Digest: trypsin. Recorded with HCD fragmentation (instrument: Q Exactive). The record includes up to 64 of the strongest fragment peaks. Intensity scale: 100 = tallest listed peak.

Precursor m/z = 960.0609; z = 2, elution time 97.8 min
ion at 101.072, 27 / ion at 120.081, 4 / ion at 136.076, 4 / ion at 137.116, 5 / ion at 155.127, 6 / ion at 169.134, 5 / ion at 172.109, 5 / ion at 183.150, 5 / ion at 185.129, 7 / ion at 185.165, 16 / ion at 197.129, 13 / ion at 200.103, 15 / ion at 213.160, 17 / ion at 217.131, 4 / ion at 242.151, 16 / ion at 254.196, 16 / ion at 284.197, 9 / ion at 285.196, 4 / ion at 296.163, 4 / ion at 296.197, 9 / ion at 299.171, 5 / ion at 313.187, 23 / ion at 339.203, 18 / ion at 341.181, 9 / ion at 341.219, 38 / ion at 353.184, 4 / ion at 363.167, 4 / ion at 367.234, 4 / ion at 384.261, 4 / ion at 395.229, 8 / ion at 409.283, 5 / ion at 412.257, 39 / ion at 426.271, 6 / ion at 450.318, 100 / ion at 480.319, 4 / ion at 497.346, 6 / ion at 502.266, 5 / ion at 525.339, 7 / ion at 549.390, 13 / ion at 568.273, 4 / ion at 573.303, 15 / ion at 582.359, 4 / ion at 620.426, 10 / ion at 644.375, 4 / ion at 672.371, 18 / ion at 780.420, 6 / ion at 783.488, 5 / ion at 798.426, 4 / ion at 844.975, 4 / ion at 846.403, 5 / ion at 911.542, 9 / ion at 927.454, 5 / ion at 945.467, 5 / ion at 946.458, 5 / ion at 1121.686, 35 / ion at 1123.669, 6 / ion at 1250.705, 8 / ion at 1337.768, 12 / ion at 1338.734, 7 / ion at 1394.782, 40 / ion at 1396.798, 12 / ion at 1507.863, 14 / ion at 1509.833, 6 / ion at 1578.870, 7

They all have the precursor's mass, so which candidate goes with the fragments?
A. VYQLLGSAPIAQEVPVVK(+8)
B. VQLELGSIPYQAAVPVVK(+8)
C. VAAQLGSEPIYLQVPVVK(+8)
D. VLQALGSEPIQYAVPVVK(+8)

Choose D, VLQALGSEPIQYAVPVVK(+8).

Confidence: confident
Ion assignments: 101.072 (imm Q), 136.076 (imm Y), 137.116 (y1-H2O), 155.127 (y1), 169.134 (internal VP-CO), 172.109 (internal QA-CO), 185.129 (internal AL), 185.165 (a2), 197.129 (internal VP), 200.103 (internal QA), 213.160 (b2), 242.151 (internal LQ), 254.196 (y2), 296.197 (internal VPV), 313.187 (internal LQA), 339.203 (internal PIQ), 341.219 (b3), 363.167 (internal QYA), 367.234 (internal AVPV), 384.261 (a4), 395.229 (b4-NH3), 412.257 (b4), 426.271 (internal LQAL), 450.318 (y4), 497.346 (a5), 502.266 (internal PIQY), 525.339 (b5), 549.390 (y5), 573.303 (internal PIQYA), 582.359 (b6), 620.426 (y6), 672.371 (internal PIQYAV), 780.420 (b8-H2O), 783.488 (y7), 798.426 (b8), 844.975 (y16-H2O^2), 911.542 (y8), 1121.686 (y10), 1250.705 (y11), 1337.768 (y12), 1394.782 (y13), 1507.863 (y14)